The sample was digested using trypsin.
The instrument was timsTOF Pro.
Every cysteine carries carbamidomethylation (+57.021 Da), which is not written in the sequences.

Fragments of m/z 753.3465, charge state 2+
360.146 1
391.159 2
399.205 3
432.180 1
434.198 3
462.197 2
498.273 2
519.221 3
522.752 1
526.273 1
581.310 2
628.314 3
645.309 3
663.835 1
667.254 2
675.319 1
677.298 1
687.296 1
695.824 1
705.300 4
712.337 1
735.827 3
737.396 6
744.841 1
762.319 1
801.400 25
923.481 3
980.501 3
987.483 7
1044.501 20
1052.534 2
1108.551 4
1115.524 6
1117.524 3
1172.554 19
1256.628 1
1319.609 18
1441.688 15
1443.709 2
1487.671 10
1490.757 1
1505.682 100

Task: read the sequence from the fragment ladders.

A neutral mass of 1504.678 Da follows from the precursor at m/z 753.3465 with charge 2+.

Starting from water plus a proton (19.018), the y series reads from the C-terminus:
y? 399.205: +380.187 = an unread stretch
y? 498.273: +99.068 = V
y? 645.309: +147.036 = M(+15.99)
y? 801.400: +156.091 = possibly R, or G + V (order not shown)
y? 987.483: +186.083 = W
y? 1044.501: +57.018 = G
y? 1115.524: +71.023 = A
y? 1172.554: +57.030 = G
y? 1319.609: +147.055 = F
What is left from the last y ion to MH+: 186.08 = possibly W, or A + D, or E + G (order not shown)

b-ion ladder, read starting at the N-terminus, from a single proton (1.007):
b? 391.159: +390.152 = an unread stretch
b? 462.197: +71.038 = A
b? 519.221: +57.024 = G
b? 705.300: +186.079 = W
b? 762.319: +57.019 = G

b 762.319 plus y 645.309 differs from the neutral mass plus two protons by 99.07 = V

Sequence with mass gaps: [gap 186.08]FGAGWGVM[Oxidation]V[gap 380.187].

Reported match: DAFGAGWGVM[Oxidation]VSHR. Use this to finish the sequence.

DA weighs 186.064, for the gap of 186.08.
SHR weighs 380.192, for the gap of 380.187.
Total: 1504.688 Da calculated, 1504.678 Da from the precursor.

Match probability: 99%
Marked peaks: 1505.682 = parent | 801.400 = y7 | 1044.501 = y9 | 1172.554 = y11 | 1319.609 = y12 | 987.483 = y8 | 737.396 = y7-CH4SO | 1115.524 = y10 | 705.300 = b7 | 1108.551 = y11-CH4SO | 519.221 = b6 | 645.309 = y5 | 399.205 = y3 | 923.481 = y8-CH4SO | 980.501 = y9-CH4SO | 434.198 = a5 | 581.310 = y5-CH4SO | 391.159 = b4 | 462.197 = b5 | 498.273 = y4 | 677.298 = a7 | 522.752 = y9++ | 762.319 = b8 | 744.841 = parent-NH3++ | 695.824 = y13++ | 687.296 = b7-H2O | 663.835 = y13-CH4SO++